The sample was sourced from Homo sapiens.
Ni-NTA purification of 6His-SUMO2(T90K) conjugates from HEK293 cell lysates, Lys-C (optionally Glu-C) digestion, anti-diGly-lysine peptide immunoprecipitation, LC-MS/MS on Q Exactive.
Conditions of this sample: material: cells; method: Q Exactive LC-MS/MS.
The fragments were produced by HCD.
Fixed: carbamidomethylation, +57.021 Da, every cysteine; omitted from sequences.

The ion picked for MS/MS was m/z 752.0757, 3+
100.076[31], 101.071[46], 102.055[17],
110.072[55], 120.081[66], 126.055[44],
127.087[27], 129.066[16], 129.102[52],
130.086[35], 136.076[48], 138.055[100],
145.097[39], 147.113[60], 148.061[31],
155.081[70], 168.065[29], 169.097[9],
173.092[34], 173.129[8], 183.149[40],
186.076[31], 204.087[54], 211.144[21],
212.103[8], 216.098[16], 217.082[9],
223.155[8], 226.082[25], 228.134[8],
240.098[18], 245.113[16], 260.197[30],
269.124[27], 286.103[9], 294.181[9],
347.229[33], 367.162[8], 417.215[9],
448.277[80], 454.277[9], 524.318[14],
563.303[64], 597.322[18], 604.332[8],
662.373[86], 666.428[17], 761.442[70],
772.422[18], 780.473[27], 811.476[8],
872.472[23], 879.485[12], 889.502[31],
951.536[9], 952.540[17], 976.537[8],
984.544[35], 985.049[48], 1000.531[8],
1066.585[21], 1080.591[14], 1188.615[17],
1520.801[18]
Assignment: ATNPISRVLNGNQQVVDTSLK [high, 99%]
Mods: none
Formula: C95H164N30O33
Theoretical neutral mass: 2253.2077 Da
Mass error: -1.1 ppm
Intensity explained: 55%
Protein: FMR1-interacting protein NUFIP2 (NUFIP2, Q7Z417)
Residues whose order the peaks leave open: A1-T2, P4-I5, S6-N10, G11-Q13
Fragment annotation: 101.071 imm Q, 129.102 y1-H2O, 130.086 y1-NH3, 145.097 a2, 147.113 y1, 155.081 b2-H2O, 173.092 b2, 183.149 internal-PI-CO, 211.144 internal-PI, 212.103 internal-NP, 216.098 internal-TN, 217.082 internal-DT, 228.134 internal-LN, 260.197 y2, 269.124 b3-H2O, 347.229 y3, 367.162 b4-NH3, 448.277 y4, 454.277 internal-PISR, 563.303 y5, 662.373 y6, 666.428 internal-PISRVL, 761.442 y7, 872.472 y8-NH3, 879.485 y16²⁺, 889.502 y8, 984.544 y18²⁺, 985.049 y18²⁺+i, 1000.531 y9-NH3, 1188.615 y11